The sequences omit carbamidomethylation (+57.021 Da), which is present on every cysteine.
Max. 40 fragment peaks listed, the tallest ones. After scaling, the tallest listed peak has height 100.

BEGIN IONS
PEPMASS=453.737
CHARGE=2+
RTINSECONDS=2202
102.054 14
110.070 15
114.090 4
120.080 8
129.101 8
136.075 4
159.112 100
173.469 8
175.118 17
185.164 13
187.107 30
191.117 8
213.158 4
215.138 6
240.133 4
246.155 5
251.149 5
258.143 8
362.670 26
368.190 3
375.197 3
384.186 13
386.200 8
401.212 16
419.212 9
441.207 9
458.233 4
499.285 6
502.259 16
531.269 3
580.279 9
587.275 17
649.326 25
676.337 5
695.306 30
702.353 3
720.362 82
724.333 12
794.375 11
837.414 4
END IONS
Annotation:
a2: 159.112
y6: 720.362
b2: 187.107
y5: 649.326
y1: 175.118
y4: 502.259
y3: 401.212
E immonium: 102.054
y3-NH3: 384.186
b3: 258.143
F immonium: 120.080
b3-H2O: 240.133
y6-H2O: 702.353
Sequences that fit:
1) SVAFTPER, probability 99%
Mods: none; Bonds covered: 5 of 7; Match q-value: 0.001; Protein match: Beta-2-microglobulin (ROHU_025598, A0A498MRT9); Protein positions: 348-355; Species: Labeo rohita; Neutral mass: 905.459 Da

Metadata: The origin of the sample is Labeo rohita. Experimental condition: material: intestine tissue; treatment: vehicle (PBS injection); time: 48 hours post infection. Proteolysis: trypsin. Precursors were fragmented using HCD; instrument: Orbitrap Fusion.